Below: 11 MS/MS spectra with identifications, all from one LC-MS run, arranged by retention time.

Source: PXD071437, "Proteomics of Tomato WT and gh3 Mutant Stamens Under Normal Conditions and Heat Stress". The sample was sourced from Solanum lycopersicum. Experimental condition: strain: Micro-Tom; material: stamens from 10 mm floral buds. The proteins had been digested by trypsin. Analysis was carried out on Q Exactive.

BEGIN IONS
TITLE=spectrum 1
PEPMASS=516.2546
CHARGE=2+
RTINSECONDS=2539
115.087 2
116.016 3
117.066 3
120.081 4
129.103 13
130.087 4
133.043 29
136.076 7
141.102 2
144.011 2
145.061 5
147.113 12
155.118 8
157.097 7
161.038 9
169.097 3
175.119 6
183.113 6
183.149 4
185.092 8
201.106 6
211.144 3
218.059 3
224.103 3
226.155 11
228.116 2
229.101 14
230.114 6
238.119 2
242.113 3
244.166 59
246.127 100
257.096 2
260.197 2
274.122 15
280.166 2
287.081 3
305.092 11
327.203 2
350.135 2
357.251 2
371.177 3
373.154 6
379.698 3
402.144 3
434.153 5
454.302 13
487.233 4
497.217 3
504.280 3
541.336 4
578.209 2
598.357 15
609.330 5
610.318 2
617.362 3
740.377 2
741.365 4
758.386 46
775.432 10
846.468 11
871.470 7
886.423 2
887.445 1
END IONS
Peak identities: 147.113 y_1 | 244.166 y_2 | 357.251 y_3 | 454.302 y_4 | 541.336 y_5 | 598.357 y_6 | 758.386 y_7 | 379.698 y_7(2+) | 871.470 y_8 | 274.122 b_2 | 434.153 b_3 | 578.209 b_5 | 129.103 y_1-H2O | 130.087 y_1-NH3 | 226.155 y_2-H2O | 740.377 y_7-H2O | 741.365 y_7-NH3 | 133.043 a_1 | 246.127 a_2 | 117.066 internal GS-CO | 145.061 internal GS | 157.097 internal SP-CO | 183.149 internal PL-CO | 185.092 internal SP | 211.144 internal PL | 218.059 internal C(+57.02)G | 224.103 internal GSP-H2O | 242.113 internal GSP | 287.081 internal C(+57.02)GS-H2O | 305.092 internal C(+57.02)GS | 402.144 internal C(+57.02)GSP
Best hit: C(+57.02)LC(+57.02)GSPLPK
Posterior probability: 99%
Modifications: carbamidomethylation on C1 and carbamidomethylation on C3; Formula: C43H74N12O13S2; Matched intensity: 73%; Backbone bonds with an ion: 8 of 8

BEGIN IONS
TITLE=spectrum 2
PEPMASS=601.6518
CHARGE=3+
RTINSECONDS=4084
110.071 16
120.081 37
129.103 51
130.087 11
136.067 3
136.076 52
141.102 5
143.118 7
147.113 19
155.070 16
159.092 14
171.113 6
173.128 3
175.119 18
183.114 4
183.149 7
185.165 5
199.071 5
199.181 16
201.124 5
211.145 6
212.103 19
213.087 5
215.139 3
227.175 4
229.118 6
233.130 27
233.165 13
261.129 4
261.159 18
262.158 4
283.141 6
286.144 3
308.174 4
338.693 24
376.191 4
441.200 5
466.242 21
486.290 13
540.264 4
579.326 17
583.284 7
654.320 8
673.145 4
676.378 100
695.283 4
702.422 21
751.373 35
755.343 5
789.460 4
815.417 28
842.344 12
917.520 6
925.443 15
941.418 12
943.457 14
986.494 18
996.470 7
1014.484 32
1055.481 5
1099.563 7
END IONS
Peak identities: 175.119 y_1 | 466.242 y_3 | 579.326 y_4 | 676.378 y_5 | 338.693 y_5(2+) | 789.460 y_6 | 917.520 y_8 | 943.457 b_9 | 1014.484 b_10 | 199.071 b_2-H2O | 925.443 b_9-H2O | 996.470 b_10-H2O | 986.494 a_10 | 136.076 imm(Y)
Best hit: ESAEREALGALPLYQR
Posterior probability: 90%
Modifications: none; Formula: C78H127N23O26; Matched intensity: 39%; Backbone bonds with an ion: 7 of 15; Organism: Solanum lycopersicum
Apparently also in the isolation window: KYDLEGWYPASSAYR, 3+, precursor 602.62. Ions: 583.284 y_5 | 654.320 y_6 | 751.373 y_7 | 1055.481 b_8

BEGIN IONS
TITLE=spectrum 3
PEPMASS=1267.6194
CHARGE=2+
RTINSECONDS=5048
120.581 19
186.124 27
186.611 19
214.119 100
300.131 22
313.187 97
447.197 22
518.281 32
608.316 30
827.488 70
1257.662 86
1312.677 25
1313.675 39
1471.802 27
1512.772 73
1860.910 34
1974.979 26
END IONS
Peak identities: 518.281 y_4 | 827.488 y_7 | 1257.662 y_11 | 1471.802 y_13 | 214.119 b_2 | 313.187 b_3 | 1860.910 y_16-H2O | 186.124 a_2
Best hit: NVVIDDDEYTIATEEPVILEEK
Posterior probability: 90%
Modifications: none; Formula: C111H176N24O43; Matched intensity: 63%; Backbone bonds with an ion: 6 of 21; Organism: Solanum lycopersicum

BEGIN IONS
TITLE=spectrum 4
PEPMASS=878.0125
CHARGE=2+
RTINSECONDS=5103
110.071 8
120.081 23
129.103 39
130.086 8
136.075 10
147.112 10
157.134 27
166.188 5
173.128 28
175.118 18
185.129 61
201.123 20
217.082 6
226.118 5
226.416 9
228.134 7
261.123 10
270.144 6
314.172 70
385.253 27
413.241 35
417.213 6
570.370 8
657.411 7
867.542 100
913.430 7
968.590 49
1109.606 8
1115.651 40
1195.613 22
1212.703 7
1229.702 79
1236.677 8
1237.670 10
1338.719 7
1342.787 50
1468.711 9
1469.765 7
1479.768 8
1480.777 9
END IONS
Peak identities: 175.118 y_1 | 385.253 y_3 | 570.370 y_5 | 657.411 y_6 | 867.542 y_8 | 968.590 y_9 | 1115.651 y_10 | 1229.702 y_11 | 1342.787 y_12 | 185.129 b_2 | 314.172 b_3 | 413.241 b_4 | 157.134 a_2 | 173.128 internal LS-CO | 201.123 internal LS | 228.134 internal LN | 120.081 imm(F)
Best hit: ALEVLNFTPLSGKPIR
Posterior probability: 99%
Modifications: none; Formula: C81H135N21O22; Matched intensity: 74%; Backbone bonds with an ion: 11 of 15; Organism: Solanum lycopersicum

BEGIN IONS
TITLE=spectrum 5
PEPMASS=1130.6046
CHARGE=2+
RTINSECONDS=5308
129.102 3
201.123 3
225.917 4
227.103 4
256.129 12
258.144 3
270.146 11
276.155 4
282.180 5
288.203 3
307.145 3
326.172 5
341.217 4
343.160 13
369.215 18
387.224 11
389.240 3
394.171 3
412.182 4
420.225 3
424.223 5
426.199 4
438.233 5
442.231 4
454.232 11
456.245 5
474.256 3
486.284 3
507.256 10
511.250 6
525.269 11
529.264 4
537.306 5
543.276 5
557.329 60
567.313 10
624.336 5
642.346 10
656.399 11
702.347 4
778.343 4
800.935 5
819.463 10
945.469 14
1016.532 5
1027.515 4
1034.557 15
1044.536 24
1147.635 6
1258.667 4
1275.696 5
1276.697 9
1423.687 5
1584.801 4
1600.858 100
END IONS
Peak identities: 276.155 y_2 | 389.240 y_3 | 557.329 y_5 | 656.399 y_6 | 819.463 y_7 | 1034.557 y_9 | 1147.635 y_10 | 1275.696 y_11 | 1600.858 y_14 | 800.935 y_14(2+) | 201.123 b_2 | 387.224 b_4 | 474.256 b_5 | 129.102 y_1-H2O | 258.144 y_2-H2O | 1258.667 y_11-NH3 | 270.146 b_3-H2O | 369.215 b_4-H2O | 456.245 b_5-H2O | 543.276 b_6-H2O | 642.346 b_7-H2O | 227.103 internal PE | 282.180 internal PAL | 326.172 internal VPE | 341.217 internal VQL | 454.232 internal PEVQ | 567.313 internal PEVQL
Best hit: LSSVSSVPEVQLSQYVPALEK
Posterior probability: 99%
Modifications: none; Formula: C101H166N24O34; Matched intensity: 65%; Backbone bonds with an ion: 12 of 20; Organism: Solanum lycopersicum

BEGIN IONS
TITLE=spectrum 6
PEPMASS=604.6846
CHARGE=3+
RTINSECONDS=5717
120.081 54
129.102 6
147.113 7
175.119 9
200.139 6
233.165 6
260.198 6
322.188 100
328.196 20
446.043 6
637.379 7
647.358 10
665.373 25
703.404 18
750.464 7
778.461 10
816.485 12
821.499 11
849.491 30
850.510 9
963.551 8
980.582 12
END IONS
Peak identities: 147.113 y_1 | 260.198 y_2 | 703.404 y_6 | 816.485 y_7 | 963.551 y_8 | 665.373 b_6 | 778.461 b_7 | 849.491 b_8 | 129.102 y_1-H2O | 647.358 b_6-H2O | 200.139 a_2 | 637.379 a_6 | 750.464 a_7 | 821.499 a_8 | 120.081 imm(F)
Best hit: NLRPPSIAFLENLSLK
Posterior probability: 90%
Modifications: none; Formula: C83H138N22O23; Matched intensity: 57%; Backbone bonds with an ion: 7 of 15; Organism: Solanum lycopersicum

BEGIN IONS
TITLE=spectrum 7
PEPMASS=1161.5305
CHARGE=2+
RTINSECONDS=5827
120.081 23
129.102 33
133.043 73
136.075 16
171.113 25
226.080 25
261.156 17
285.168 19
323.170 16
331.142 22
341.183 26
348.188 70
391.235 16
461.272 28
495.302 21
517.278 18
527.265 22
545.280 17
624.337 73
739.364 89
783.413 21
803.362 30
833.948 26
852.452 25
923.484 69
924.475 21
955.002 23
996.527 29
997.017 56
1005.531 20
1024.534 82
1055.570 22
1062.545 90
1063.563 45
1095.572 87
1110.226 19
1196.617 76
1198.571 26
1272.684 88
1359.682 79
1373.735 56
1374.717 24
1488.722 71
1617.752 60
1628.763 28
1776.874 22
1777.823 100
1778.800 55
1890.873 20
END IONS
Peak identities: 261.156 y_2 | 348.188 y_3 | 461.272 y_4 | 624.337 y_5 | 739.364 y_6 | 852.452 y_7 | 923.484 y_8 | 1024.534 y_9 | 1095.572 y_10 | 1196.617 y_11 | 1359.682 y_12 | 1488.722 y_13 | 1890.873 y_16 | 171.113 b_2 | 331.142 b_3 | 545.280 b_5 | 129.102 y_1-H2O | 527.265 b_5-H2O | 517.278 a_5 | 133.043 imm(C(cam)) | 136.075 imm(Y)
Best hit: GLC(+57.02)TLC(+57.02)EEYTATALDYLSNK
Posterior probability: 99%
Modifications: carbamidomethylation on C3 and carbamidomethylation on C6; Formula: C99H156N24O36S2; Matched intensity: 50%; Backbone bonds with an ion: 16 of 19; Organism: Solanum lycopersicum
Apparently also in the isolation window: RQPLGPKPGFMVEGATLETVTPIPYDVVNDLK, 3+, precursor 1161.28. Ions: 285.168 b_2 | 495.302 b_4 | 1062.545 y_9 | 1272.684 y_11 | 1373.735 y_12

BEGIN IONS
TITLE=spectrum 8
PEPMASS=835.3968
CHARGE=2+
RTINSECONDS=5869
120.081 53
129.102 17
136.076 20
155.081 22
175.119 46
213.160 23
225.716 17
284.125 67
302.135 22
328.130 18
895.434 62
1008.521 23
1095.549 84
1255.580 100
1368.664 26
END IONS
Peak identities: 175.119 y_1 | 895.434 y_6 | 1008.521 y_7 | 1095.549 y_8 | 1255.580 y_9 | 1368.664 y_10 | 302.135 b_3 | 155.081 b_2-H2O | 284.125 b_3-H2O | 136.076 imm(Y)
Best hit: ATELC(+57.02)SLWEEYLR
Posterior probability: 99%
Modifications: carbamidomethylation on C5; Formula: C74H112N18O24S; Matched intensity: 79%; Backbone bonds with an ion: 6 of 12; Organism: Solanum lycopersicum

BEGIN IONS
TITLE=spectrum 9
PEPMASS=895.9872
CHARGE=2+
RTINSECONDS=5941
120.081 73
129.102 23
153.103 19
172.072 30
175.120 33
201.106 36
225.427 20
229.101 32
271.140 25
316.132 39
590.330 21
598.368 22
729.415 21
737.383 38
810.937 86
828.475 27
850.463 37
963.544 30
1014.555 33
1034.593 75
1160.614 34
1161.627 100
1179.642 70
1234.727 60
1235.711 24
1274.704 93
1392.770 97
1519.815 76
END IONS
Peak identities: 737.383 y_6 | 850.463 y_7 | 963.544 y_8 | 1034.593 y_9 | 1234.727 y_11 | 1392.770 y_13 | 810.937 y_15(2+) | 129.102 y_1-H2O | 153.103 b_2-H2O | 201.106 internal PM-CO | 229.101 internal PM | 316.132 internal PMS | 120.081 imm(F)
Best hit: GLPMSATVALLADEFKK
Posterior probability: 90%
Modifications: none; Formula: C81H135N19O24S; Matched intensity: 51%; Backbone bonds with an ion: 7 of 16; Organism: Solanum lycopersicum

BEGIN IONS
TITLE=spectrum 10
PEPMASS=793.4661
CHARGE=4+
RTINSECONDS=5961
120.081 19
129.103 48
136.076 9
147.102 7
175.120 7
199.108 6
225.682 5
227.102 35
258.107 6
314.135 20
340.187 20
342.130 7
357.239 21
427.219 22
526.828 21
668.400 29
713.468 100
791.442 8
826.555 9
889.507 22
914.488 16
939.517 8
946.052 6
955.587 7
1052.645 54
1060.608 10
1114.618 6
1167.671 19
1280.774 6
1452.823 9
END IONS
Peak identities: 175.120 y_1 | 713.468 y_6 | 357.239 y_6(2+) | 826.555 y_7 | 955.587 y_8 | 1052.645 y_9 | 526.828 y_9(2+) | 1167.671 y_10 | 1280.774 y_11 | 668.400 b_6 | 1114.618 b_10 | 791.442 b_14(2+) | 889.507 b_16(2+) | 946.052 b_17(2+) | 199.108 internal PT | 227.102 internal PE | 314.135 internal PSE | 340.187 internal EIP | 342.130 internal DPE | 427.219 internal LPSE | 120.081 imm(F)
Best hit: KLPSEIPTFTKPELPVILDPEIPSILKR
Posterior probability: 90%
Modifications: none; Formula: C149H248N34O41; Matched intensity: 79%; Backbone bonds with an ion: 11 of 27; Organism: Solanum lycopersicum

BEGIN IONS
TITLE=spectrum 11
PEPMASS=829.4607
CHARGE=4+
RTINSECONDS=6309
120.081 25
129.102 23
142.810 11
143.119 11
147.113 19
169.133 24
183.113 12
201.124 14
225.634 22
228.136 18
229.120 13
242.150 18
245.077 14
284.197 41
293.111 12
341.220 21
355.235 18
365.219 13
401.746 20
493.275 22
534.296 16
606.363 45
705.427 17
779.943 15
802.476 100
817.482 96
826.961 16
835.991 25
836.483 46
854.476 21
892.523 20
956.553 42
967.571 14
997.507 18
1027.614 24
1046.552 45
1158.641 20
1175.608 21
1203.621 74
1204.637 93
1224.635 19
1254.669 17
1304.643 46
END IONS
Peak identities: 147.113 y_1 | 365.219 y_3 | 183.113 y_3(2+) | 493.275 y_4 | 606.363 y_5 | 705.427 y_6 | 802.476 y_7 | 401.746 y_7(2+) | 1046.552 y_9 | 1175.608 y_10 | 1304.643 y_11 | 534.296 b_4 | 817.482 b_7 | 1027.614 b_9 | 1158.641 b_10 | 835.991 b_15(2+) | 892.523 b_16(2+) | 956.553 b_17(2+) | 129.102 y_1-H2O | 826.961 b_15-H2O(2+) | 201.124 internal SI | 228.136 internal QV | 229.120 internal VE | 242.150 internal IQ | 245.077 internal ED | 284.197 internal LGL | 293.111 internal YE | 341.220 internal IQV | 355.235 internal IIQ | 120.081 imm(F)
Best hit: KLYELGLPLMKPSSIIQVEEDEPVLQAFK
Posterior probability: 90%
Modifications: none; Formula: C153H248N34O45S; Matched intensity: 68%; Backbone bonds with an ion: 16 of 28; Organism: Solanum lycopersicum